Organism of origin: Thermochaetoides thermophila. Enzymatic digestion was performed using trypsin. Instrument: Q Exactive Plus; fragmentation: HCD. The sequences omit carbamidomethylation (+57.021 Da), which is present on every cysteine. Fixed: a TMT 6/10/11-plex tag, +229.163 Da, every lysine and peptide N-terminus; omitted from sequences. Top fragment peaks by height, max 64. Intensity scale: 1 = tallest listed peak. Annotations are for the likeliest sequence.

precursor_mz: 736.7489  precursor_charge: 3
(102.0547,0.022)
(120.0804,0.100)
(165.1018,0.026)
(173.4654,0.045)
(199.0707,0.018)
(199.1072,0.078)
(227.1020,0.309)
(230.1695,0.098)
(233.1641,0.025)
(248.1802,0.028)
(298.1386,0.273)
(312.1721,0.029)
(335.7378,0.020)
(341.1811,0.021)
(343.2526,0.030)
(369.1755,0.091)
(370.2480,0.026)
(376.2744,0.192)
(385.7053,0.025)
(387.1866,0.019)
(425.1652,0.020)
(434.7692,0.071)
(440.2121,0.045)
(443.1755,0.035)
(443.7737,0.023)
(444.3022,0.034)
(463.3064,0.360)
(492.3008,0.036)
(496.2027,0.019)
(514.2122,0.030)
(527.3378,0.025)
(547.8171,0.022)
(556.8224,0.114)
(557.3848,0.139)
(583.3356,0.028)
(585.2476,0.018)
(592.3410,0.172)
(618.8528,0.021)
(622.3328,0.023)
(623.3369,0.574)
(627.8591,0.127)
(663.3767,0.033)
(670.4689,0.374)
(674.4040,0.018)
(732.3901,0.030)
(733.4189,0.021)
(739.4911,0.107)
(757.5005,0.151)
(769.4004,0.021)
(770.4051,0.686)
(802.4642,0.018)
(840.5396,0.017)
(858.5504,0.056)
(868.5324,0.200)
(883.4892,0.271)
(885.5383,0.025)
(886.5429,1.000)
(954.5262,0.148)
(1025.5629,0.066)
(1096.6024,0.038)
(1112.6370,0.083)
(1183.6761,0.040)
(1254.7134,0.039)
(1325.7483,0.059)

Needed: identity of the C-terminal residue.
Lysine (K).

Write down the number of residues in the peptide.
It contains 16 residues.

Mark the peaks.
y1 +K (376.2744), y2 +S (463.3064), y3 +C (623.3369), y3++ (312.1721), y4 +F (770.4051), y4++ (385.7053), y5 +L (883.4892), y6 +A (954.5262), y7 +A (1025.5629), y8 +A (1096.6024), b1 +L (343.2526), b2 +T (444.3022), b3 +L (557.3848), b4 +I (670.4689), b5 +S (757.5005), b6 +E (886.5429), b8 +PE (1112.6370), b9 +A (1183.6761), b10 +A (1254.7134), b11 +A (1325.7483), b5-H2O (739.4911), b6-H2O (868.5324), a6 (858.5504), internal EP-CO (199.1072), internal EP (227.1020), internal PEA (298.1386), internal PEAA (369.1755), internal PEAAA (440.2121), internal SEPE (443.1755), imm E (102.0547), imm F (120.0804), cleaved tag (230.1695)

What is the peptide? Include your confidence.
  LTLISEPEAAALFCSK - near certain, 99%
Probably co-isolated: SPLFQQFGETLSGVTTIR [z=3] - b3 (527.3378), b4 (674.4040), y7 (733.4189), b5 (802.4642)